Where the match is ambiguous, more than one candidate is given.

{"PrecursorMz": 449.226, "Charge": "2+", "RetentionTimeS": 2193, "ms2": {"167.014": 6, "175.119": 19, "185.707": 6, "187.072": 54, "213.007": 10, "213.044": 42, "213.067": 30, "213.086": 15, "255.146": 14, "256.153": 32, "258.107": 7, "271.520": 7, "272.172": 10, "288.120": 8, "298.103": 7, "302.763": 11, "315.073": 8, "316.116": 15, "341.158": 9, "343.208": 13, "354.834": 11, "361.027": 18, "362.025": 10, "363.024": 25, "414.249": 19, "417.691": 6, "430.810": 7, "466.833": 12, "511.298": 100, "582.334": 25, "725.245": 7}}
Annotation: 175.119 y1, 187.072 b2, 255.146 y2-NH3, 256.153 y5^2+, 258.107 internal-GEA, 272.172 y2, 288.120 a3, 298.103 b3-H2O, 316.116 b3, 343.208 y3, 414.249 y4, 511.298 y5, 582.334 y6
Match: (ac)-SGEAPAAPR
Probability correct: 99%
Alternatives: none
Mods: acetylation on the N-terminus; Formula: C37H60N12O14; Calculated monoisotopic mass: 896.4352 Da; Matched intensity: 57%; Cleavages seen: 7 of 8; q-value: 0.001; From protein: Uncharacterized protein (CHLRE_02g103600v5, A0A2K3E2G4); Location: 2-10; Taxon: Chlamydomonas reinhardtii; Observed mass: 896.437 Da

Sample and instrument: Material from Chlamydomonas reinhardtii was analysed. For digestion, trypsin was used. The mass spectrometer used was Q Exactive HF, with HCD as the fragmentation method.